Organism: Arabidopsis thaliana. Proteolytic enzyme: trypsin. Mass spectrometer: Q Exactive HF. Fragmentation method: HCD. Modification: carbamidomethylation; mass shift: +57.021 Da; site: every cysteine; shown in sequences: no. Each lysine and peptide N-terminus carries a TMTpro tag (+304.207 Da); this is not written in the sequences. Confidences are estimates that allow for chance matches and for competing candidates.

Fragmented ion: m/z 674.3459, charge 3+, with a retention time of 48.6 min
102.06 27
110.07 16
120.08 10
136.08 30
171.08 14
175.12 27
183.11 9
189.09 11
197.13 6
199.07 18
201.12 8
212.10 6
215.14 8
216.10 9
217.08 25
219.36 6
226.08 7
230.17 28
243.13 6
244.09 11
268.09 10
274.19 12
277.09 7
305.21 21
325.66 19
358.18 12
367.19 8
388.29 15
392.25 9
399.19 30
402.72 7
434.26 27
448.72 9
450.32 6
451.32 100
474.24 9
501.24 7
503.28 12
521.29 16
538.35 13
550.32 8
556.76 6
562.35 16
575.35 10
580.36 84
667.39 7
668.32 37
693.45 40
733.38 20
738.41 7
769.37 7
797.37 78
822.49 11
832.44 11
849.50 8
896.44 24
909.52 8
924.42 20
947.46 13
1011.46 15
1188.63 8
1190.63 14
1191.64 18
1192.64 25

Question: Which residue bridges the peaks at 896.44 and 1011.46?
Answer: Taking the difference yields 115.02, in agreement with aspartate (D), residue mass 115.03.

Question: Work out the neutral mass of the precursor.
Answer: 2020.016 Da. Working: subtract the proton mass 1.00728 from the m/z, then multiply by 3.

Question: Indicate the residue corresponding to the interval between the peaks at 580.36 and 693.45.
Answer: It works out to 113.09, which fits leucine or isoleucine (L/I) (residue mass 113.08).

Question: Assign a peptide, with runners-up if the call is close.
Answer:
#1 ESM[+15.9949]EVDTSELEK (prob. 99%)

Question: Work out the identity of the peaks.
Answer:
451.32 → y1
580.36 → y2
797.37 → b4
693.45 → y3
668.32 → b3
102.06 → E immonium
434.26 → b1
217.08 → internal DT
896.44 → b5
305.21 → intact tag
199.07 → internal DT-H2O
562.35 → y2-H2O
521.29 → b2
1011.46 → b6
171.08 → internal TS-H2O
947.46 → b6-CH4SO
503.28 → b2-H2O
832.44 → b5-CH4SO
822.49 → y4
189.09 → internal TS
909.52 → y5
215.14 → internal EL-CO
277.09 → internal M[+15.9949]E
769.37 → a4
243.13 → internal EL

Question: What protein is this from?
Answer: Methyl-CpG-binding domain-containing protein 10 (MBD10, Q9XI36), residues 213 to 224; it is shared, with other genes numbering 3.

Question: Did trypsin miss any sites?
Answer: The peptide contains none.

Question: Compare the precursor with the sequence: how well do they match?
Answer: Theoretical m/z = 674.3462, thus error = -0.4 ppm.

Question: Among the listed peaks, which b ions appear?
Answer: b1, b2, b3, b4, b5 and b6.